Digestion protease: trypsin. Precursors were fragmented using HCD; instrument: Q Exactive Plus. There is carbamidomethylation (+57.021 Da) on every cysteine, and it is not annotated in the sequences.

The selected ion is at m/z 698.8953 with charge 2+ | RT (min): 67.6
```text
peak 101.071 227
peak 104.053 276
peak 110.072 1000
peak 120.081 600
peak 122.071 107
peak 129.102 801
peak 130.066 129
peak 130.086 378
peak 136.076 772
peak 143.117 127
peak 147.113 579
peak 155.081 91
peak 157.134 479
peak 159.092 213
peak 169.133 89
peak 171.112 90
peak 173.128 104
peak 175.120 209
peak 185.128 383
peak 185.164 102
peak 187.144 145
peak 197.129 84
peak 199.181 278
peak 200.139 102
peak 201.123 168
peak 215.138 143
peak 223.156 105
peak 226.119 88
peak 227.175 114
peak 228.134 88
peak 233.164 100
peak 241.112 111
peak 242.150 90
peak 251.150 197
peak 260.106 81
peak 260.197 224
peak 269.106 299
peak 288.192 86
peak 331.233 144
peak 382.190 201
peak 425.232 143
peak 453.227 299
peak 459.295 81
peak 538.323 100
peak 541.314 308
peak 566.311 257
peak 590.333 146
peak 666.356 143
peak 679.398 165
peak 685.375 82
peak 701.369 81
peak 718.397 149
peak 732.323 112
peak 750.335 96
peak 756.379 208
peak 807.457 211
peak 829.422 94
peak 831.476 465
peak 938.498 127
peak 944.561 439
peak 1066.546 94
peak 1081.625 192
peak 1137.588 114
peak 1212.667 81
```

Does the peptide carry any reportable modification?
Modifications to report: none.

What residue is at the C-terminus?
K (lysine).

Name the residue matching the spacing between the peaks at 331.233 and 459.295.
Here the gap is 128.062, a match for glutamine (Q) with its residue mass of 128.059.

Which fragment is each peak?
y1+ +K (147.113), y2+ +L (260.197), y3+ +A (331.233), y4+ +Q (459.295), y5+ +M (590.333), y6+ +Q (718.397), y7+ +L (831.476), y8+ +L (944.561), y9+ +H (1081.625), y9++ (541.314), y10+ +M (1212.667), b2+ +AI (185.128), b4+ +MH (453.227), b5+ +L (566.311), b6+ +L (679.398), b7+ +Q (807.457), b8+ +M (938.498), b9+ +Q (1066.546), b10+ +A (1137.588), y1-H2O+ (129.102), y1-NH3+ (130.086), y6-NH3+ (701.369), a2+ (157.134), a4+ (425.232), LL-CO internal (199.181), HL-CO internal (223.156), LL internal (227.175), MH-CO internal (241.112), LQ internal (242.150), HL internal (251.150), QM internal (260.106), MH internal (269.106), IMH internal (382.190), imm Q (101.071), imm M (104.053), imm H (110.072)

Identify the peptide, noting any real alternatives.
#1 AIMHLLQMQALK - 99%